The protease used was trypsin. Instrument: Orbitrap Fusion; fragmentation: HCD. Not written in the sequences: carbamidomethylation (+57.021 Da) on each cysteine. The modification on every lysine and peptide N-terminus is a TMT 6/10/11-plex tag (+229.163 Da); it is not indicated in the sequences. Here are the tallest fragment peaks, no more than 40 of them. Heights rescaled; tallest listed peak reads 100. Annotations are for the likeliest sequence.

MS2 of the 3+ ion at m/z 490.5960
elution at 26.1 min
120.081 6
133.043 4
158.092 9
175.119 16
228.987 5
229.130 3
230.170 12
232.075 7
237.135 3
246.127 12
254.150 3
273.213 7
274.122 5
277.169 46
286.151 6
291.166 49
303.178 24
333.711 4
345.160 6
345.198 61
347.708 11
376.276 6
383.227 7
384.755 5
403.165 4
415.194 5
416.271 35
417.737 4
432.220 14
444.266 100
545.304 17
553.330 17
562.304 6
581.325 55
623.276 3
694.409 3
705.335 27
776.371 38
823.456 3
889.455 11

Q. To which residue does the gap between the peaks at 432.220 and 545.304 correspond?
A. The gap is 113.084, which matches leucine or isoleucine (L/I), residue mass 113.084.

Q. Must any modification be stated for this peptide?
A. None.

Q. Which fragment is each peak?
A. [(444.266, "b2"), (345.198, "b1"), (581.325, "b3"), (291.166, "b3++"), (776.371, "y7"), (416.271, "a2"), (705.335, "y6"), (303.178, "y3"), (553.330, "a3"), (545.304, "y5"), (175.119, "y1"), (432.220, "y4"), (246.127, "CL-CO internal"), (230.170, "intact tag"), (889.455, "y8"), (347.708, "b4++"), (158.092, "y1-NH3"), (232.075, "AC internal"), (383.227, "b5++"), (286.151, "y3-NH3"), (345.160, "LAC internal"), (274.122, "CL internal"), (415.194, "y4-NH3"), (403.165, "CLE internal"), (133.043, "C(cam) immonium"), (237.135, "VH internal"), (229.130, "y2-NH3"), (694.409, "b4")]

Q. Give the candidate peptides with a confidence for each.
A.
1. DVHLACLEGAR: high